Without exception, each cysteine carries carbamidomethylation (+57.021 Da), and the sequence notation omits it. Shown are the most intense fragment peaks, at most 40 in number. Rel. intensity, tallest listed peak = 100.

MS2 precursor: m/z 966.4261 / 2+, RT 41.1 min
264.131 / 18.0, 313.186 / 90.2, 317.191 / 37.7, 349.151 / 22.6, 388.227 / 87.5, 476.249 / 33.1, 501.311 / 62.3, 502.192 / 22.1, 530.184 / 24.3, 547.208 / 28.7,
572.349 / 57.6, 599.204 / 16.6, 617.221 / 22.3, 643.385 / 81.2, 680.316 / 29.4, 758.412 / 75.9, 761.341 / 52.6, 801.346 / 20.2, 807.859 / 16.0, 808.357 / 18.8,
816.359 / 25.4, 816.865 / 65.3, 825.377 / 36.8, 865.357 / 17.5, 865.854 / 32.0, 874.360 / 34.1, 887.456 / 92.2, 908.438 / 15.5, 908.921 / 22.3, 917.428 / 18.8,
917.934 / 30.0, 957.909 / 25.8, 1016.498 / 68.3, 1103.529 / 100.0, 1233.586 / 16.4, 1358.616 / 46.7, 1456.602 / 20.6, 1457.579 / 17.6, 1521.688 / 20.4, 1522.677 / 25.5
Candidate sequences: {"ALQYGS[Phospho]ESEEDAALAAAR": "98%"}
Modified residues: phosphorylation on S6; Calculated mass: 1930.8310 Da; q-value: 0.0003; Protein: Protein polybromo-1 (PBRM1, Q86U86); Taxon: Homo sapiens; Observed mass: 1930.838 Da
Annotated peaks:
264.131 / 18.0 n/a, 313.186 / 90.2 b3, 317.191 / 37.7 y3, 349.151 / 22.6 int. QYG, 388.227 / 87.5 y4, 476.249 / 33.1 b4, 501.311 / 62.3 y5, 502.192 / 22.1 n/a, 530.184 / 24.3 n/a, 547.208 / 28.7 n/a,
572.349 / 57.6 y6, 599.204 / 16.6 n/a, 617.221 / 22.3 n/a, 643.385 / 81.2 y7, 680.316 / 29.4 n/a, 758.412 / 75.9 y8, 761.341 / 52.6 y15-98^2, 801.346 / 20.2 n/a, 807.859 / 16.0 n/a, 808.357 / 18.8 n/a,
816.359 / 25.4 n/a, 816.865 / 65.3 n/a, 825.377 / 36.8 y16-98^2, 865.357 / 17.5 y16-18^2, 865.854 / 32.0 y16-17^2, 874.360 / 34.1 y16^2, 887.456 / 92.2 y9, 908.438 / 15.5 n/a, 908.921 / 22.3 n/a, 917.428 / 18.8 precursor-98^2,
917.934 / 30.0 precursor-98^2 iso1, 957.909 / 25.8 precursor-17^2, 1016.498 / 68.3 y10, 1103.529 / 100.0 y11, 1233.586 / 16.4 n/a, 1358.616 / 46.7 y14-98, 1456.602 / 20.6 y14, 1457.579 / 17.6 n/a, 1521.688 / 20.4 y15-98, 1522.677 / 25.5 n/a

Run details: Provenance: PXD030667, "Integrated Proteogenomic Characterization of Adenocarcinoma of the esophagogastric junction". The sample is from Homo sapiens. The proteins were cleaved with trypsin. Acquisition instrument: autoflex.